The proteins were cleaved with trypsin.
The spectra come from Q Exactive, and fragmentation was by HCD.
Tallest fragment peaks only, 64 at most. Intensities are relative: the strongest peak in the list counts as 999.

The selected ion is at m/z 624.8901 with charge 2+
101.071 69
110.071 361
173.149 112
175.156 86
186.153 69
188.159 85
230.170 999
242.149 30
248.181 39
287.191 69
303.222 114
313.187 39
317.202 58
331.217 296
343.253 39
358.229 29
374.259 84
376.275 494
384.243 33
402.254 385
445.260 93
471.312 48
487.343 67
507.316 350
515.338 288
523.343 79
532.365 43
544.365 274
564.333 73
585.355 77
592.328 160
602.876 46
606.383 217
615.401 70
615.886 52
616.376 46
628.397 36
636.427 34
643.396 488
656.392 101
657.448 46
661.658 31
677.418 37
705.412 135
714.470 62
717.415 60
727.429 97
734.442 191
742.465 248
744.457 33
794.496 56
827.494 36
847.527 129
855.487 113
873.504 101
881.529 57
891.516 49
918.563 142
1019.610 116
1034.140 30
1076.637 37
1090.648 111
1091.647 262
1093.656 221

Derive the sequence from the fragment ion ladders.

Precursor m/z = 624.8901, charge = 2+, neutral mass = 1247.766 Da.

y ladder (C-terminus first), start = water + proton (19.018):
y1 376.275: +357.257 = K(+229.16)
y2 507.316: +131.041 = M
y3 606.383: +99.067 = V
y4 734.442: +128.059 = Q
y5 847.527: +113.085 = L/I
y6 918.563: +71.036 = A
Subtracting the last y ion from MH+: 330.21 = T with the terminal +229.16

Stepping through the b ions from the N-terminus, beginning from a proton (1.007):
b1 331.217: +330.210 = T with the terminal +229.16
b2 402.254: +71.037 = A
b3 515.338: +113.084 = L/I
b4 643.396: +128.058 = Q
b5 742.465: +99.069 = V
b6 873.504: +131.039 = M
Last b ion to MH+ minus water: 357.26 = K(+229.16)

Matched to [TMT6plex]-TALQVMK[TMT6plex], 1247.768 Da calc. Telling L from I takes more than these masses.

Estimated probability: 99%
Peak assignments:
mz,ion
376.28,y1
507.32,y2
606.38,y3
734.44,y4
847.53,y5
918.56,y6
331.22,b1
402.25,b2
515.34,b3
643.40,b4
742.47,b5
873.50,b6
717.42,y4-NH3
384.24,b2-H2O
855.49,b6-H2O
303.22,a1
374.26,a2
487.34,a3
615.40,a4
714.47,a5
615.89,p-H2O(2+)
616.38,p-NH3(2+)
242.15,int(LQ)
313.19,int(ALQ)
101.07,Q immonium
230.17,tag ion
Probably mixed in: [TMT6plex]-LQNAAQHSGTLFK[TMT6plex] [z=3] - b2 471.31, y2 523.34, b3 585.36, y3 636.43, b4 656.39, b5 727.43, y5 794.50, y6 881.53